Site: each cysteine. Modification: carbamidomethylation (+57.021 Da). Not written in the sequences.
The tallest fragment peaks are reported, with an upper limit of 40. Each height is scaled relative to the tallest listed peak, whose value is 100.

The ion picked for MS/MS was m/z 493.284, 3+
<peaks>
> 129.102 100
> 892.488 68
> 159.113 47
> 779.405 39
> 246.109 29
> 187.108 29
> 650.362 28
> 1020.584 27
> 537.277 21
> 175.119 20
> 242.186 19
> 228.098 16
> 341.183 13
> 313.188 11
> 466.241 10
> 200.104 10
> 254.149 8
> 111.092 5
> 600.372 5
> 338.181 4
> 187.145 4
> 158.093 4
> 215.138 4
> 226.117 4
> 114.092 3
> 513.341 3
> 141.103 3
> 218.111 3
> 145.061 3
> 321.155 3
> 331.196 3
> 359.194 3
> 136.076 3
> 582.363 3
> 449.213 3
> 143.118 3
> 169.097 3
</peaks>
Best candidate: VSGTLKLELAQYR
Conf.: firm, 99%
Chemical formula: C66H112N18O20
Monoisotopic mass: 1476.8300 Da
Matched intensity: 73%
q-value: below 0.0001
Order not fixed by the main ion series: V1-S2, G3-L5
Annotated peaks: 136.076 -> Y immonium; 145.061 -> int SG; 158.093 -> y1-NH3+; 159.113 -> a2+; 169.097 -> b2-H2O+; 175.119 -> y1+; 187.108 -> b2+; 187.145 -> int TL-CO; 200.104 -> int AQ; 215.138 -> int TL; 226.117 -> b3-H2O+; 228.098 -> int SGT-H2O; 242.186 -> int LK; 246.109 -> int SGT; 313.188 -> int LAQ; 321.155 -> y2-NH3+; 338.181 -> y2+; 359.194 -> int SGTL; 449.213 -> y3-NH3+; 466.241 -> y3+; 537.277 -> y4+; 650.362 -> y5+; 779.405 -> y6+; 892.488 -> y7+; 1020.584 -> y8+

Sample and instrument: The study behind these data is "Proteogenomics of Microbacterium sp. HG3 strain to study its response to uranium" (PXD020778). Sample organism: Microbacterium sp. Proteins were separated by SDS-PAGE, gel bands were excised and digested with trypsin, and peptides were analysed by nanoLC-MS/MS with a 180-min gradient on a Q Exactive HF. Experimental condition: strain: HG3. Proteolytic enzyme: trypsin. These spectra were measured on Q Exactive HF.